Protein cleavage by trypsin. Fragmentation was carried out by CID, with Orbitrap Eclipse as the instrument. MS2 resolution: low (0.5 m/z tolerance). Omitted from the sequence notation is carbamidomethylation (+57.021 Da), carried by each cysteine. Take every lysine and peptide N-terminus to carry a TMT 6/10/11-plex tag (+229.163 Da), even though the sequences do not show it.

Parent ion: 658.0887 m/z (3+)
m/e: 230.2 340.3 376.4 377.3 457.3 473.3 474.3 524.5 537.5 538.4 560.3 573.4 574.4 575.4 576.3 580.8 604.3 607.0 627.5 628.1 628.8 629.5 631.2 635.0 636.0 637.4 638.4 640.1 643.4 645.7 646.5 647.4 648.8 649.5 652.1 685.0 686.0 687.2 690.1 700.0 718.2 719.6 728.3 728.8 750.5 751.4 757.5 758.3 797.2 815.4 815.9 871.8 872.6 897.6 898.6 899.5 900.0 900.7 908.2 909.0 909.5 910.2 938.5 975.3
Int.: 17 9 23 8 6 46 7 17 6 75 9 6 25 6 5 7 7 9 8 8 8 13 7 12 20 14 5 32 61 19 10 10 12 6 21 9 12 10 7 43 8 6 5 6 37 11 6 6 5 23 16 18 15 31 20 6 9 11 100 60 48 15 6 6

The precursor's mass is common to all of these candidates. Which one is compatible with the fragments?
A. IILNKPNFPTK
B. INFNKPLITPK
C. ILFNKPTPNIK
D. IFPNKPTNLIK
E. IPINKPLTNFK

B. Looking at matched b and y ions, we get 5 for A, 16 for B, 7 for C, 6 for D and 4 for E.

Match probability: 99%
Peak identities: 538.4: b5^2+ | 643.4: b7^2+ | 473.3: y2 | 700.0: b8^2+ | 750.5: b9^2+ | 897.6: y6 | 574.4: y3 | 376.4: y1 | 652.1: prec-H2O^3+ | 898.6: y6 M+1 | 815.9: y10^2+ | 685.0: y8^2+ | 628.1: y7^2+ | 377.3: y1 M+1 | 474.3: y2 M+1 | 604.3: b3 | 575.4: y3 M+1 | 457.3: b2